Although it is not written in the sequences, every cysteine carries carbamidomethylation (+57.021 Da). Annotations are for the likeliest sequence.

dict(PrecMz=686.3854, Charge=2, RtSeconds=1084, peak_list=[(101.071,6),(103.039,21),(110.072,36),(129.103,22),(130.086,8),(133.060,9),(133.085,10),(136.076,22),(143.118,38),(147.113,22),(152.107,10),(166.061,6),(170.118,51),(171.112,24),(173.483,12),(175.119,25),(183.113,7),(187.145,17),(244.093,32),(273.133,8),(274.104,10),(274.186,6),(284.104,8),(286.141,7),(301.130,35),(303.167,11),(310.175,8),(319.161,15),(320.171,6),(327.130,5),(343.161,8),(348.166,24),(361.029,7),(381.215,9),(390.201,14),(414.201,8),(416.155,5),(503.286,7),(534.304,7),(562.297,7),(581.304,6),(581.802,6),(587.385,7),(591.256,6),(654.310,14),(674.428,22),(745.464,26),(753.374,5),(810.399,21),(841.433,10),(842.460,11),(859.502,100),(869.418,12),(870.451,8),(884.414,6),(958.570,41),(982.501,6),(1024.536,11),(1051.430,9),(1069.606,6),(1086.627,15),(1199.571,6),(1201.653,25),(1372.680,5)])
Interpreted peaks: {"175.12": "y1", "274.19": "y2", "587.39": "y4", "674.43": "y5", "745.46": "y6", "859.50": "y7", "958.57": "y8", "1086.63": "y9", "1201.65": "y10", "171.11": "b2", "286.14": "b3", "414.20": "b4", "842.46": "y7-17", "1069.61": "y9-17", "982.50": "b9-17", "143.12": "a2", "343.16": "internal VDQ", "101.07": "Q immonium"}
Suggested sequence: AVDQVNASK[+86.0368]VVR
Assignment confidence: 0.90
Modifications: hydroxyisobutyrylation on K9 | Elemental formula: C58H102N18O20 | Bond coverage: 9 of 11 | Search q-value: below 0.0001 | From protein: Coiled-coil domain-containing protein 92 (Ccdc92, Q8VDN4) | Protein positions: 294-305 | Taxon: Mus musculus | Residues whose order the peaks leave open: A1-V2, K9-V10

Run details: Source species: Mus musculus. Proteins were cut into peptides with trypsin. The peptide ions were fragmented by HCD; the mass spectrometer was Q Exactive Plus.